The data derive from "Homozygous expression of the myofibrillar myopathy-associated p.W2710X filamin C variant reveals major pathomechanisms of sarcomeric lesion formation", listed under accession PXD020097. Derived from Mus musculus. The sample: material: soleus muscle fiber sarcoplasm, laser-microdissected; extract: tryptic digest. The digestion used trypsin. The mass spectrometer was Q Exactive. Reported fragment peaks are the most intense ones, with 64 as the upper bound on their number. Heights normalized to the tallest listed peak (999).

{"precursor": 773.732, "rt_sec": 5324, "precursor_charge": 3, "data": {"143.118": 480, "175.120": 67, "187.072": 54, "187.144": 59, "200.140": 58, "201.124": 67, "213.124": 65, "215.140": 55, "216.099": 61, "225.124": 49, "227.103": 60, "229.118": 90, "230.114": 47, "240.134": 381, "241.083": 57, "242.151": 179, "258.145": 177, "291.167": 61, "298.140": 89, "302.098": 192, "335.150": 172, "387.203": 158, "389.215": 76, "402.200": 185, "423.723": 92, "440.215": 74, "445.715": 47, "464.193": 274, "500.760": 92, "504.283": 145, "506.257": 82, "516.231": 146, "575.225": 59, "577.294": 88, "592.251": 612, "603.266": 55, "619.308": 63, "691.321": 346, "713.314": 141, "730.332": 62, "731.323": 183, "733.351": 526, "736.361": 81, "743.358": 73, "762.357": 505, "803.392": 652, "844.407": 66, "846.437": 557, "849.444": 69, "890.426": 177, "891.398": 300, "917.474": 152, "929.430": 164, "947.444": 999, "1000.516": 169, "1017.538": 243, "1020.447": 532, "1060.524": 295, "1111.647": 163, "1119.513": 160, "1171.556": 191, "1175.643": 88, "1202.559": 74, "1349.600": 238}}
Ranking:
- [Carbamidomethyl]-ISFVDNIATLQLGSPEASQSGK (prob. 0.75)
Observed mass: 2318.174 Da
Fragment ions: a1 (143.118), internal-TL-CO (187.144), internal-TL (215.140), internal-SQ (216.099), internal-PE (227.103), b2-H2O (240.134), internal-LQ (242.151), b2 (258.145), y3 (291.167), internal-PEA (298.140), b3-H2O (387.203), y8++ (402.200), y9++ (445.715), b4 (504.283), y5 (506.257), y6 (577.294), b5 (619.308), b6 (733.351), y8 (803.392), b7 (846.437), y9 (890.426), b8 (917.474), y10-H2O (929.430), y10 (947.444), b9-H2O (1000.516), y11 (1060.524), y12-NH3 (1171.556)